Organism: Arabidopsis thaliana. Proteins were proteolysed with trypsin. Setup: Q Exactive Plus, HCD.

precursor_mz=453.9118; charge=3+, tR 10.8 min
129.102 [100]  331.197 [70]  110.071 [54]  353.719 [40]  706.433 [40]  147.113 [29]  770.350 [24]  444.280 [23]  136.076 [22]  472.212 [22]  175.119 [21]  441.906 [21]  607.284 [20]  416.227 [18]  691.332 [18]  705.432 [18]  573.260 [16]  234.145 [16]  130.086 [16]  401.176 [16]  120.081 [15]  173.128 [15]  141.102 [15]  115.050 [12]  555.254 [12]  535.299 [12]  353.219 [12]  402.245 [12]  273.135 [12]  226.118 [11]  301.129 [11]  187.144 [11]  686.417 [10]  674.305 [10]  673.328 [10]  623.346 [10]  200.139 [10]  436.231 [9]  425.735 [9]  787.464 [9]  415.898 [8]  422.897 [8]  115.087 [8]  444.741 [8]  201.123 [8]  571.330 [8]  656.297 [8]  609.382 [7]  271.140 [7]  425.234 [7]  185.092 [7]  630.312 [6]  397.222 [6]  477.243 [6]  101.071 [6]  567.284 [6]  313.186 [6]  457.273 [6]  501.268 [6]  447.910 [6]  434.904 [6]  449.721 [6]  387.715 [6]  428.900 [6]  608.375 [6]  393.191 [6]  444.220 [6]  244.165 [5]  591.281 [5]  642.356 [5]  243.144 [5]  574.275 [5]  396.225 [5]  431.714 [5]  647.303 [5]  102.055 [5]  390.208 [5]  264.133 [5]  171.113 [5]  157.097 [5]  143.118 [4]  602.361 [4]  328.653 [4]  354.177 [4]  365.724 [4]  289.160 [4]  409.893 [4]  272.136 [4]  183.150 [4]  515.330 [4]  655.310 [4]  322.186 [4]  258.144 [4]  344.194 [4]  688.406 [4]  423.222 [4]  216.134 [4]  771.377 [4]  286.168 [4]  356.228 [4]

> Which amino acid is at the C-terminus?
K (lysine).

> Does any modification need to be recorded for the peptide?
Yes. On the peptide: a diglycine remnant of ubiquitin on K7.

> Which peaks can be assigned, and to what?
immonium E = 102.055 | y1-H2O+ = 129.102 | y1-NH3+ = 130.086 | y1+ = 147.113 | y3-H2O++ = 157.097 | y2-H2O+ = 216.134 | y2+ = 234.145 | b2+ = 272.136 | y3-H2O+ = 313.186 | b6-H2O++ = 328.653 | y3+ = 331.197 | b3+ = 401.176 | a4+ = 444.220 | y4+ = 444.280 | parent-H2O+++ = 447.910 | b7-H2O++ = 449.721 | internal TK(gg)I = 457.273 | b4+ = 472.212 | b5-H2O+ = 555.254 | b5+ = 573.260 | b6-H2O+ = 656.297 | b6+ = 674.305 | y5+ = 686.417 | y6+ = 787.464

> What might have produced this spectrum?
RDEATTK(gg)IPSK
Posterior probability: 99%

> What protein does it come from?
26S proteasome non-ATPase regulatory subunit 2 homolog B (RPN1B, Q6XJG8), residues 16 to 26 (other genes whose proteins hold it: 2).

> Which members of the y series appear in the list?
y1, y2, y3, y4, y5 and y6.